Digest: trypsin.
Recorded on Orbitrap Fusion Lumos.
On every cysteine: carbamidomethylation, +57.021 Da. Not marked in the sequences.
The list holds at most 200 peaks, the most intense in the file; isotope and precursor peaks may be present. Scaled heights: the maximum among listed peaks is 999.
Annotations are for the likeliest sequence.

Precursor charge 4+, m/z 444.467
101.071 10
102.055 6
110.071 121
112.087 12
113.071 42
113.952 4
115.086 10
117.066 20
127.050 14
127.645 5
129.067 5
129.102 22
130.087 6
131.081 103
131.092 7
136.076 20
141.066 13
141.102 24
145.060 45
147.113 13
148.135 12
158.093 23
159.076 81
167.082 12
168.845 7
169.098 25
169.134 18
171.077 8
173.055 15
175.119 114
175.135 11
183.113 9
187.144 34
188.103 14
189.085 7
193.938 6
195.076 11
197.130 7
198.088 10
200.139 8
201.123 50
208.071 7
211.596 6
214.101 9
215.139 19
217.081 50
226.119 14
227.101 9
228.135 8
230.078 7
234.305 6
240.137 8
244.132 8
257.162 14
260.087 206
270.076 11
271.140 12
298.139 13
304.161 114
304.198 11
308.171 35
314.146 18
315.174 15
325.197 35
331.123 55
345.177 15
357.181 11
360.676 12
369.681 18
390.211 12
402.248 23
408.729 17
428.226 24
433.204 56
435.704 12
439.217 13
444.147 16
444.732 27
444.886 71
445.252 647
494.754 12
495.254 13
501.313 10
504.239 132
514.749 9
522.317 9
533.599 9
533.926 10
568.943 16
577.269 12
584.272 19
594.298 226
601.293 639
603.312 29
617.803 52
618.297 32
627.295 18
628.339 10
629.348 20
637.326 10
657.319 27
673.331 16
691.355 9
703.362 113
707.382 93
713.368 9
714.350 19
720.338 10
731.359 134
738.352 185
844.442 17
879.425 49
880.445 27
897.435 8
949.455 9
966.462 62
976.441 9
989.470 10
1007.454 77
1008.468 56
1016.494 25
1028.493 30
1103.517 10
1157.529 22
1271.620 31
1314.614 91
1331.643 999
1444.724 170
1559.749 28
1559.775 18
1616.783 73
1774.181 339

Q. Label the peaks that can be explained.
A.
175.119 → y1 +R
304.161 → y2 +E
433.204 → y3 +E
504.239 → y4 +A
601.293 → y5 +P
738.352 → y6 +H
369.681 → y6++
1007.454 → y9 +PGD
617.803 → y11++ +AR
1331.643 → y12 +P
1444.724 → y13 +L
1559.749 → y14 +D
1616.783 → y15 +G
159.076 → b2 +AS
331.123 → b4 +GD
1271.620 → b13
158.093 → y1-NH3
584.272 → y5-NH3
720.338 → y6-H2O
360.676 → y6-H2O++
1314.614 → y12-NH3
657.319 → y12-H2O++
714.350 → y13-NH3++
141.066 → b2-H2O
198.088 → b3-H2O
1157.529 → b12-NH3
627.295 → b13-H2O++
131.081 → a2
188.103 → a3
117.066 → internal-SG-CO
127.050 → internal-SG-H2O
141.102 → internal-PA-CO
145.060 → internal-SG
169.098 → internal-PA
173.055 → internal-GD
260.087 → internal-SGD
298.139 → internal-PAE
325.197 → internal-PAR
594.298 → internal-PARPGD
102.055 → Imm-E
110.071 → Imm-H
112.087 → Imm-R-NH3

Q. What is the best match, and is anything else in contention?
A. ASGDLPARPGDHPAEER
Assignment confidence: 99%

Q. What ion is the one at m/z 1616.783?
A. m/z 1616.783 is y15: the last 15 residues (GDLPARPGDHPAEER), charge 1+.